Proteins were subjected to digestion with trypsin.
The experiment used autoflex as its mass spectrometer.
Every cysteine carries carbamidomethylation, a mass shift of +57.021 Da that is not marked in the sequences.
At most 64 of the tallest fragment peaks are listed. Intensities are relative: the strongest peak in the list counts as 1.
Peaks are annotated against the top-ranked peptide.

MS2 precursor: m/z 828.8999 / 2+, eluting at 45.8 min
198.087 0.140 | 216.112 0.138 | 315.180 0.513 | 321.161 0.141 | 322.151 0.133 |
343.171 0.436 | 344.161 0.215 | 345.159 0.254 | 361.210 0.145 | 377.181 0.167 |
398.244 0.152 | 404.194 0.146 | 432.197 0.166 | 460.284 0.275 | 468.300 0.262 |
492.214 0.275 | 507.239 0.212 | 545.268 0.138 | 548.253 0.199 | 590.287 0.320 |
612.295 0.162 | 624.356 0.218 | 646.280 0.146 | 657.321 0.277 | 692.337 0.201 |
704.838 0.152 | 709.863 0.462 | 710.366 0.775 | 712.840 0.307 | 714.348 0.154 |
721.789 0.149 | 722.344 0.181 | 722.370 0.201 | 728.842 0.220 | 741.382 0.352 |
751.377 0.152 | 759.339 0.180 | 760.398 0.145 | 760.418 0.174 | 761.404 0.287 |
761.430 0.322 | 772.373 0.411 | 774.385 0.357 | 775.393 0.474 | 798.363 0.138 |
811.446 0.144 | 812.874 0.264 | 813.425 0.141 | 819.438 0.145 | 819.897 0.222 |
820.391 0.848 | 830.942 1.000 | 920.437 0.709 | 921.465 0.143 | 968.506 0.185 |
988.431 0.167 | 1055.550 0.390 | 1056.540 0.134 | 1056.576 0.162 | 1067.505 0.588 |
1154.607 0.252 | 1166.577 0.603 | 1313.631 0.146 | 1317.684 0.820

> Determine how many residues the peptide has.
A total of 13 residues.

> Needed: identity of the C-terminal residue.
R (arginine).

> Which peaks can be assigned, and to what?
460.284: y4; 760.418: y6 +HY; 920.437: y7 +C; 1067.505: y8 +F; 1166.577: y9 +V; 1313.631: y10 +F; 657.321: y10++; 344.161: b3 +NTQ; 590.287: b5 +FV; 712.840: y11-NH3++; 198.087: b2-H2O; 819.897: precursor-H2O++; 820.391: precursor-NH3++; 377.181: internal-TQF

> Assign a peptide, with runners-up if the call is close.
  NTQFVFCHYVVSR - 99%

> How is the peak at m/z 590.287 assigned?
Ion: b5. m/z: 590.287. Corresponds to the first 5 residues (NTQFV), charge 1+.

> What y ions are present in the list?
y4, y6, y7, y8, y9 and y10.

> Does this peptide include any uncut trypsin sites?
Missed cleavages: none.